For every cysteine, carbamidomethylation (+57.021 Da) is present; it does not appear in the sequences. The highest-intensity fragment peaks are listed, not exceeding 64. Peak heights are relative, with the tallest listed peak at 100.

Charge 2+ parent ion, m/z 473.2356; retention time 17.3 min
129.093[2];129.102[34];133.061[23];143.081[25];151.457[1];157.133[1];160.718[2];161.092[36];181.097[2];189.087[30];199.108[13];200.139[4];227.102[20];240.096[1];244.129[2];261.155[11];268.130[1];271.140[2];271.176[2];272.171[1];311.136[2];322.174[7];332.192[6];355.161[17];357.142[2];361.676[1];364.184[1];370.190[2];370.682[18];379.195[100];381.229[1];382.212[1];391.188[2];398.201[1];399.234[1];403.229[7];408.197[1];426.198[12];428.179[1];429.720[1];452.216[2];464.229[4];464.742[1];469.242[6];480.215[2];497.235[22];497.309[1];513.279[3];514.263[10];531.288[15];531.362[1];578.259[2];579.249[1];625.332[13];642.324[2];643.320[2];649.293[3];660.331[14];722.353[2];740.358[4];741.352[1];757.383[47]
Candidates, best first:
1. STPEQAAKN	firm, 99%
Modifications: none; Molecular formula: C38H64N12O16; Monoisotopic mass: 944.4563 Da; Precursor mass error: +0.3 ppm; Intensity explained: 84%; Bond coverage: 8 of 8; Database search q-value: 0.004; Species: Homo sapiens
Assignments: y1 (133.061), internal AA (143.081), a2 (161.092), internal TP-H2O (181.097), b2 (189.087), internal TP (199.108), internal AK (200.139), internal PE (227.102), y2-NH3 (244.129), y2 (261.155), b3-H2O (268.130), internal QAA (271.140), internal AAK (271.176), y3 (332.192), internal PEQ (355.161), y7-H2O^2 (370.190), y7-NH3^2 (370.682), y7^2 (379.195), b8-H2O^2 (398.201), internal QAAK (399.234), y4 (403.229), internal PEQA (426.198), y8^2 (429.720), prec-H2O^2 (464.229), internal PEQAA (497.235), y5-NH3 (514.263), y5 (531.288), internal PEQAAK (625.332), y6-H2O (642.324), y6 (660.331), y7-NH3 (740.358), y7 (757.383)

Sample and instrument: Sampled organism(s): Homo sapiens. The study asks whether arginines in the RG-rich regions of the human RNA-binding protein PRRC2B are methylated. HA-tagged PRRC2B was immunoprecipitated from transfected HEK 293T cells, digested with chymotrypsin and analysed by LC-MS/MS to map methylated arginines. Conditions of this sample: strain: HEK 293T; extract: chymotrypsin digest. Enzyme: chymotrypsin. Precursors were fragmented using HCD; instrument: Q Exactive.